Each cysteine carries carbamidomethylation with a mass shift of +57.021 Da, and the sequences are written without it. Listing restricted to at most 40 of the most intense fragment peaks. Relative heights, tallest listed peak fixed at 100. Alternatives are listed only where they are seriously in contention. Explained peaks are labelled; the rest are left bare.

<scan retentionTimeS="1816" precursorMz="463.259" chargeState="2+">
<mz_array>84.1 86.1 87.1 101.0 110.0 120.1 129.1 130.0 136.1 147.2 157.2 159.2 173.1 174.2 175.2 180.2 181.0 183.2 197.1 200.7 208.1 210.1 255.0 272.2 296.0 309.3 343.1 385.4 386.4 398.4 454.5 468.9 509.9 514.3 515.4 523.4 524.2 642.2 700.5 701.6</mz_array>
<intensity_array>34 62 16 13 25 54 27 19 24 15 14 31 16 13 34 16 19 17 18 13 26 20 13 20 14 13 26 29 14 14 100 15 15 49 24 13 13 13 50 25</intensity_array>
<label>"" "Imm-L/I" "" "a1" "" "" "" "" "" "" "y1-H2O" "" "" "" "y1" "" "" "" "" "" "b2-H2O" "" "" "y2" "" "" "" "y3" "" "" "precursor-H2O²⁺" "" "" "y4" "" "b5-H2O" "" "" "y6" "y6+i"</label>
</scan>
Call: QPSVELPR
Conf.: 99%
Close rivals: none
Modifications: none
Molecular formula: C40H68N12O13
Calculated monoisotopic mass: 924.5029 Da
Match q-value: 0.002
Protein match: Rhoptry neck protein RON8 (RON8, S8F1T4)
Protein positions: 2501-2508
Organism: Toxoplasma gondii
Measured neutral mass: 924.503 Da
Residues whose order the peaks leave open: Q1-P2, S3-V4

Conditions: The biological material was derived from Toxoplasma gondii. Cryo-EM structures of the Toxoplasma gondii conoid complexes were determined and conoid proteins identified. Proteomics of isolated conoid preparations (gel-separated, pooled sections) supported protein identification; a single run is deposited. The peptides come from proteins digested with trypsin. The instrument used was Orbitrap Eclipse. Fragment m/z values are accurate only to about 0.5.